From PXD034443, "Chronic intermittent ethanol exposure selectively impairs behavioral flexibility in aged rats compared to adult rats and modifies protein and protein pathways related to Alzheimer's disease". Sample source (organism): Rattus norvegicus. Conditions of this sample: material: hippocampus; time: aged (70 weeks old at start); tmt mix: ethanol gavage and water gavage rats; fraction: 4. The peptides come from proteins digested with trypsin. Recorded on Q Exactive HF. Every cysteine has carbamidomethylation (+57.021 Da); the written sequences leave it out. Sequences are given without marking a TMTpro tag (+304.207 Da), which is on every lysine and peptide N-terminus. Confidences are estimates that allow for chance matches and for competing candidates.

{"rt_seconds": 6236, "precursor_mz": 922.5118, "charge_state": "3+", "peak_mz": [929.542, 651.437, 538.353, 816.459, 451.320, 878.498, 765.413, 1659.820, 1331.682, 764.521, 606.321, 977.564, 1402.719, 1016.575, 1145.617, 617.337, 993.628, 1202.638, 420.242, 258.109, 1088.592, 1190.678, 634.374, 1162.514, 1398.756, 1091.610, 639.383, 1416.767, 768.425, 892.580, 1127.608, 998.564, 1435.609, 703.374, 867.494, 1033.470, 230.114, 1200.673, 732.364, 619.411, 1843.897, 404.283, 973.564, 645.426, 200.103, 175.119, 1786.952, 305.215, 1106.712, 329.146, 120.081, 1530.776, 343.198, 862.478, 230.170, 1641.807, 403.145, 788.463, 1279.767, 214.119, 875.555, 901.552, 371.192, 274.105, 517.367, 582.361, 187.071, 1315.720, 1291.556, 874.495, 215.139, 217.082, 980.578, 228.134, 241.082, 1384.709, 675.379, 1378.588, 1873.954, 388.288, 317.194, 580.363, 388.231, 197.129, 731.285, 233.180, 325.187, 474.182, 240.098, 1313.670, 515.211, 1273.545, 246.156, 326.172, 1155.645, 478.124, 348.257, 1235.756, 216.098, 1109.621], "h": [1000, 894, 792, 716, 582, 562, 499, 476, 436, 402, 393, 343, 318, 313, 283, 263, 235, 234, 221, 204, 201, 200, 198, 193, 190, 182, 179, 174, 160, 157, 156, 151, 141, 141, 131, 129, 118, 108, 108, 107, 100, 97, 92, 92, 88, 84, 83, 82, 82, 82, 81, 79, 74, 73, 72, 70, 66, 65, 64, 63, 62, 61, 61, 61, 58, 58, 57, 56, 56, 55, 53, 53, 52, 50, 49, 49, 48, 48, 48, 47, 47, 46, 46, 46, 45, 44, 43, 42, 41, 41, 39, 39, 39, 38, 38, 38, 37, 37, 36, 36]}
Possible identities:
1. DWPLLSEGEAQELTQILSK (prob. 99%)
PTMs: only the fixed ones
Formula: C112[13C]14H203N25[15N]4O39
Error: -0.3 ppm
Matched intensity: 61%
Bond coverage: 18 of 18
Source protein: Synaptosomal-associated protein 47 (Snap47, Q6P6S0)
Species: Rattus norvegicus
Observed mass: 2764.514 Da
Order taken from the database: none
Interpreted peaks: y1 451.320, y2 538.353, y3 651.437, y4 764.521, y5 892.580, y6 993.628, y7 1106.712, y8 1235.756, b1 420.242, b2 606.321, b3 703.374, b4 816.459, b5 929.542, b6 1016.575, b7 1145.617, b8 1202.638, b9 1331.682, b10 1402.719, b11 1530.776, b12 1659.820, b14 1873.954, y5-NH3 875.555, b6-H2O 998.564, b7-H2O 1127.608, b9-H2O 1313.670, b10-H2O 1384.709, b12-H2O 1641.807, a3 675.379, a4 788.463, a5 901.552, int EG 187.071, int LT-H2O 197.129, int AQ 200.103, int LT 215.139, int SE 217.082, int TQ 230.114, int QE-H2O 240.098, int QE 258.109, int SEG 274.105, int LTQ-H2O 325.187, int EAQ 329.146, int LTQ 343.198, int QEL 371.192, int SEGE 403.145, cleaved tag 305.215